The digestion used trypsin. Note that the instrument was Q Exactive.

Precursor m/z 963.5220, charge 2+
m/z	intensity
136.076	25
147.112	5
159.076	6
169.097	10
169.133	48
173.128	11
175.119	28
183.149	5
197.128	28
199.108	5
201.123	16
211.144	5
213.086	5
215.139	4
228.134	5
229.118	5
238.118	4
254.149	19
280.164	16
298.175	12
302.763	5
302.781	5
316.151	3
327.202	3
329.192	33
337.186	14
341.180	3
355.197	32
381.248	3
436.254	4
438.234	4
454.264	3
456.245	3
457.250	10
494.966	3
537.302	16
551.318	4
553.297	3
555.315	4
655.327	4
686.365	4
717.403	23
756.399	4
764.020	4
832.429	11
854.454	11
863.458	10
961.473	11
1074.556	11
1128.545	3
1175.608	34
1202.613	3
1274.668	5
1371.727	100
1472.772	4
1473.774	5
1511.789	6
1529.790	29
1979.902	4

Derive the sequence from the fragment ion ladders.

The precursor has m/z 963.5220 and charge 2+, which gives a neutral mass of 1925.029 Da.

y series, read from the C-terminus, beginning at water plus a proton (19.018):
y1 175.119: +156.101 = R
y3 329.192: +154.073 = a mass that would fit G + P
y4 457.250: +128.058 = Q
y6 717.403: +260.153 = a mass that would fit F + L/I
y7 832.429: +115.026 = D
y8 961.473: +129.044 = E
y9 1074.556: +113.083 = L/I
y10 1175.608: +101.052 = T
y11 1274.668: +99.060 = V
y12 1371.727: +97.059 = P
y13 1472.772: +101.045 = T
y14 1529.790: +57.018 = G
Spacing between the final y ion and MH+: 396.25 = an unresolved gap

b ladder from the N-terminus, baseline proton = 1.007:
b2 201.123: +200.116 = a mass that would fit L/I + S, or T + V
b3 298.175: +97.052 = P
b 454.264: +156.089 = a mass that would fit R, or G + V
b 555.315: +101.051 = T

b 298.175 plus y 1529.790 differs from the neutral mass plus two protons by 99.08 = V

Together the steps give [200.116 Da]PVGTPVTLED[260.153 Da]Q[154.073 Da]R, with each open stretch written as its mass. L is written for L/I.

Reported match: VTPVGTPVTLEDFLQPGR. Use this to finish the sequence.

VT weighs 200.116, for the gap of 200.116.
FL weighs 260.152, for the gap of 260.153.
PG weighs 154.074, for the gap of 154.073.
Peptide mass: 1925.026 Da (calculated).

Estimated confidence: 99%
Fragment ions:
  159.076 internal-GT
  169.133 internal-PV-CO
  173.128 a2
  175.119 y1
  197.128 internal-PV
  199.108 internal-TP
  201.123 b2
  215.139 internal-TL
  254.149 internal-PVG
  280.164 b3-H2O
  298.175 b3
  329.192 y3
  355.197 internal-TPVG
  436.254 b5-H2O
  454.264 b5
  457.250 y4
  537.302 b6-H2O
  551.318 internal-PVGTPV
  555.315 b6
  655.327 internal-PVTLED
  686.365 y12^2
  717.403 y6
  756.399 y14-H2O^2
  832.429 y7
  854.454 y16-H2O^2
  863.458 y16^2
  961.473 y8
  1074.556 y9
  1175.608 y10
  1274.668 y11
  1371.727 y12
  1472.772 y13
  1473.774 y13+i
  1511.789 y14-H2O
  1529.790 y14